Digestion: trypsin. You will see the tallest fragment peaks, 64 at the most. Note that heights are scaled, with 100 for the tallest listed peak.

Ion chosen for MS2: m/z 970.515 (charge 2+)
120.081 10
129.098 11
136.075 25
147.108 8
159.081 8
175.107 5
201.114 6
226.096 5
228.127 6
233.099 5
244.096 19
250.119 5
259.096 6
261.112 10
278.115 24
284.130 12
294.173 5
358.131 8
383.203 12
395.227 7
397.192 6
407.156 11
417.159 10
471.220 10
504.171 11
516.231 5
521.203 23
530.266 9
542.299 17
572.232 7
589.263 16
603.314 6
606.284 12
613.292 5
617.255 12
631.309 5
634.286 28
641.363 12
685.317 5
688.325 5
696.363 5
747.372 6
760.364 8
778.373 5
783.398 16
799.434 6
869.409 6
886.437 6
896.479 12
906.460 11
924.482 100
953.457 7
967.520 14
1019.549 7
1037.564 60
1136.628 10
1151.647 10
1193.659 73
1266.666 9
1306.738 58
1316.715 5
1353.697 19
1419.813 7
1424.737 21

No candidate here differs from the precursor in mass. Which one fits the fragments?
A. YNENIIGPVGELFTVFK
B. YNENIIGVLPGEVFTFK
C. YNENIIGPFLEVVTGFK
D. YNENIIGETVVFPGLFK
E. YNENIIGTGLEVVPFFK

B, YNENIIGVLPGEVFTFK.

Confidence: 99%
Peak labels: 395.227 [y3], 542.299 [y4], 641.363 [y5], 924.482 [y8], 1037.564 [y9], 1136.628 [y10], 1193.659 [y11], 1306.738 [y12], 1419.813 [y13], 278.115 [b2], 407.156 [b3], 521.203 [b4], 634.286 [b5], 747.372 [b6], 906.460 [y8-18], 1019.549 [y9-18], 504.171 [b4-17], 617.255 [b5-17], 886.437 [b8-17], 250.119 [a2], 606.284 [a5], 471.220 [internal NENI], 631.309 [internal PGEVFT], 120.081 [F immonium], 136.075 [Y immonium]